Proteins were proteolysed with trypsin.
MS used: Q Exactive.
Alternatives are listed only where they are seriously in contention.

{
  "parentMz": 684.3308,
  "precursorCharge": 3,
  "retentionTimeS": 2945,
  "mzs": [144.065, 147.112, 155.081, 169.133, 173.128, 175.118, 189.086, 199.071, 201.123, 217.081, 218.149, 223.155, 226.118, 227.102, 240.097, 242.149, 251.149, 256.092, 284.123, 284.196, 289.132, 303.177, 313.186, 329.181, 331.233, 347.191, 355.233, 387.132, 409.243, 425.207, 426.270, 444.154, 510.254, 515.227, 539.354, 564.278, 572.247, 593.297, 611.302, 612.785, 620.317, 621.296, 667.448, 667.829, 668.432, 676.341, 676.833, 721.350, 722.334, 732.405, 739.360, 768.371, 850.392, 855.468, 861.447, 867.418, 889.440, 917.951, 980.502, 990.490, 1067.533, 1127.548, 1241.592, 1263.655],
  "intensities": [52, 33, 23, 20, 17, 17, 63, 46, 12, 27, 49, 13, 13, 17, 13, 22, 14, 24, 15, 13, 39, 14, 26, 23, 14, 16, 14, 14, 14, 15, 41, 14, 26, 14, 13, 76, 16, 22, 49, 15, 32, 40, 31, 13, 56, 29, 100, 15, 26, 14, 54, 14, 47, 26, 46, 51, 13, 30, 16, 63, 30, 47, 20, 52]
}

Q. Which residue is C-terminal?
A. K, lysine.

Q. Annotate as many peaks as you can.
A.
m/z 147.11: y1 +K
m/z 218.15: y2 +A
m/z 347.19: y3 +E
m/z 510.25: y4 +Y
m/z 611.30: y5 +T
m/z 739.36: y6 +Q
m/z 867.42: y7 +Q
m/z 980.50: y8 +L
m/z 1067.53: y9 +S
m/z 1263.66: y11 +PV
m/z 889.44: y15²⁺
m/z 917.95: y16²⁺ +G
m/z 217.08: b2 +DT
m/z 201.12: y2-NH3
m/z 329.18: y3-H2O
m/z 593.30: y5-H2O
m/z 721.35: y6-H2O
m/z 722.33: y6-NH3
m/z 850.39: y7-NH3
m/z 425.21: y7-H2O²⁺
m/z 199.07: b2-H2O
m/z 256.09: b3-H2O
m/z 189.09: a2
m/z 155.08: internal-GP
m/z 227.10: internal-PE
m/z 242.15: internal-LQ
m/z 284.12: internal-GPE
m/z 289.13: internal-C[Carbamidomethyl]K
m/z 387.13: internal-PEC[Carbamidomethyl]
m/z 444.15: internal-GPEC[Carbamidomethyl]
m/z 515.23: internal-PEC[Carbamidomethyl]K

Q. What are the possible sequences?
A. DTGPEC[Carbamidomethyl]KPVSLQQTYEAK (confidence 99%)

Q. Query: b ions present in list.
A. b2.

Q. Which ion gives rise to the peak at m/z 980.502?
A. Ion: y8. m/z: 980.502. Corresponds to the last 8 residues (LQQTYEAK), charge 1+.